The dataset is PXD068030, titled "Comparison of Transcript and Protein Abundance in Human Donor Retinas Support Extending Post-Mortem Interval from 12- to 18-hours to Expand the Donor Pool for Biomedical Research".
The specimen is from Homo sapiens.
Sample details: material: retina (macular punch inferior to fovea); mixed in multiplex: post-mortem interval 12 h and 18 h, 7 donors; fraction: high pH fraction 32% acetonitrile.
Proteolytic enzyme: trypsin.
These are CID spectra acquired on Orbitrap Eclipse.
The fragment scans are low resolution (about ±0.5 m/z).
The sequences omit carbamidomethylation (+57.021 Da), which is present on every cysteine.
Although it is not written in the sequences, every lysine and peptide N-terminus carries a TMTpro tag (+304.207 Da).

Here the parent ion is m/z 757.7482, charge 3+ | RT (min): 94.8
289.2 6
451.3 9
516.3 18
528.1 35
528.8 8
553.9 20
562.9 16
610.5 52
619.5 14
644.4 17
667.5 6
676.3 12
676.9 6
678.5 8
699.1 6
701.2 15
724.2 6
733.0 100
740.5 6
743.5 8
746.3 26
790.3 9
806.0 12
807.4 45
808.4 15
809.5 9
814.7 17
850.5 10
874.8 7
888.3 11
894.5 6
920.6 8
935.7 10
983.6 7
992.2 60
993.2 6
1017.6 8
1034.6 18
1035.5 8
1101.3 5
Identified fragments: 289.2 -> y2 | 516.3 -> y4 | 644.4 -> y5 | 807.4 -> y6 | 920.6 -> y7 | 1034.6 -> y8 | 678.5 -> b3 | 894.5 -> b5 | 562.9 -> b7++ | 619.5 -> b8++ | 676.3 -> b9++ | 733.0 -> b10++ | 814.7 -> b11++ | 935.7 -> b13++ | 992.2 -> b14++ | 790.3 -> y6-NH3 | 1017.6 -> y8-NH3 | 610.5 -> b8-H2O++ | 667.5 -> b9-H2O++ | 724.2 -> b10-H2O++ | 808.4 -> y6 isotope | 1035.5 -> y8 isotope
Leading candidate: FLLSEETLNIYQNLNR
Confidence: 99%
Chemical formula: C96[13C]7H164N24[15N]2O31
Mass error: -0.2 ppm
Share of listed intensity explained: 69%
Cleavages seen: 10 of 15
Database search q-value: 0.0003
Protein: Rod cGMP-specific 3',5'-cyclic phosphodiesterase subunit beta (PDE6B, P35913)
Species: Homo sapiens
Neutral mass: 2270.223 Da